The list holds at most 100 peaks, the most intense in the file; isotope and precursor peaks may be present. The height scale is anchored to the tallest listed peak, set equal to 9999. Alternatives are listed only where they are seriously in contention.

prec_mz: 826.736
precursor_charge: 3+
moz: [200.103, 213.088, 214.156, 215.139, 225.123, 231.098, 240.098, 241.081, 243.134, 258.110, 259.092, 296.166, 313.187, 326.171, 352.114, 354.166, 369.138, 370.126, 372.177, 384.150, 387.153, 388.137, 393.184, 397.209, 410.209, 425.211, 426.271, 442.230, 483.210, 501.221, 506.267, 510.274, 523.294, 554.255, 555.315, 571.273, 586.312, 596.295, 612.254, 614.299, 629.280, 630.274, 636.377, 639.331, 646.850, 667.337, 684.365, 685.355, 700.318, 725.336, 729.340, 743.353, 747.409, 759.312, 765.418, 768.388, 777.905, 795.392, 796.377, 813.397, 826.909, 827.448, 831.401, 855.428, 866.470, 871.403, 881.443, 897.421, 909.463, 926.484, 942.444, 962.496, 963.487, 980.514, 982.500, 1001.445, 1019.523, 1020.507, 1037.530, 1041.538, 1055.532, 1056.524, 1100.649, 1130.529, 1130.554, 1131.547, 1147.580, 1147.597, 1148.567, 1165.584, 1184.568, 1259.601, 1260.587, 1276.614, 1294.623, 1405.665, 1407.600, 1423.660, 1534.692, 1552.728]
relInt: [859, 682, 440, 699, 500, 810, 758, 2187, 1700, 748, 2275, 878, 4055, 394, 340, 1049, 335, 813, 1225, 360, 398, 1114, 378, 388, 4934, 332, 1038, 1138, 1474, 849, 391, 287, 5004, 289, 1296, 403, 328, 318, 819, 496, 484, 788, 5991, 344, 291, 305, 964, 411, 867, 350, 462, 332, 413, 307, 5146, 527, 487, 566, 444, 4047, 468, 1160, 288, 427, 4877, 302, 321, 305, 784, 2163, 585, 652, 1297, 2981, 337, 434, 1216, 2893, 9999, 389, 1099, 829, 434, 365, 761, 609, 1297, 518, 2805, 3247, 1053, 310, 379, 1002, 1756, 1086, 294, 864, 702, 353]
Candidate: IAQLEEELEEEQGNTELINDR[Label:13C(6)]
Certainty: confident
Molecular formula: C96[13C]6H166N28O43
Calculated monoisotopic mass: 2477.1865 Da
Backbone bonds with an ion: 17 of 20
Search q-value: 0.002
Taxon: Homo sapiens
Peak labels:
* 296.166 = y2
* 410.209 = y3
* 523.294 = y4
* 636.377 = y5
* 765.418 = y6
* 866.470 = y7
* 980.514 = y8
* 1037.530 = y9
* 1165.584 = y10
* 1294.623 = y11
* 1423.660 = y12
* 1552.728 = y13
* 313.187 = b3
* 426.271 = b4
* 555.315 = b5
* 684.365 = b6
* 813.397 = b7
* 926.484 = b8
* 1055.532 = b9
* 1184.568 = b10
* 393.184 = y3-NH3
* 506.267 = y4-NH3
* 747.409 = y6-H2O
* 962.496 = y8-H2O
* 963.487 = y8-NH3
* 1019.523 = y9-H2O
* 1020.507 = y9-NH3
* 1147.580 = y10-H2O
* 1148.567 = y10-NH3
* 1276.614 = y11-H2O
* 1405.665 = y12-H2O
* 1534.692 = y13-H2O
* 667.337 = b6-NH3
* 795.392 = b7-H2O
* 796.377 = b7-NH3
* 909.463 = b8-NH3
* 200.103 = AQ internal
* 213.088 = TE-H2O internal
* 215.139 = LE-CO internal
* 225.123 = LE-H2O internal
* 231.098 = TE internal
* 240.098 = EQ-H2O internal
* 241.081 = EE-H2O internal
* 243.134 = LE internal
* 258.110 = EQ internal
* 259.092 = EE internal
* 354.166 = LEE-H2O internal
* 369.138 = EEQ-H2O internal
* 370.126 = EEE-H2O internal
* 372.177 = LEE internal
* 387.153 = EEQ internal
* 388.137 = EEE internal
* 442.230 = AQLE internal
* 501.221 = LEEE internal

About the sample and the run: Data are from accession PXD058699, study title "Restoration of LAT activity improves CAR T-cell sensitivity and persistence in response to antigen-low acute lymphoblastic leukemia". The sample was taken from Homo sapiens. Digestion: trypsin. Instrument | Q Exactive HF-X. Fragments with a clear isotope pattern were recalculated as singly charged ions.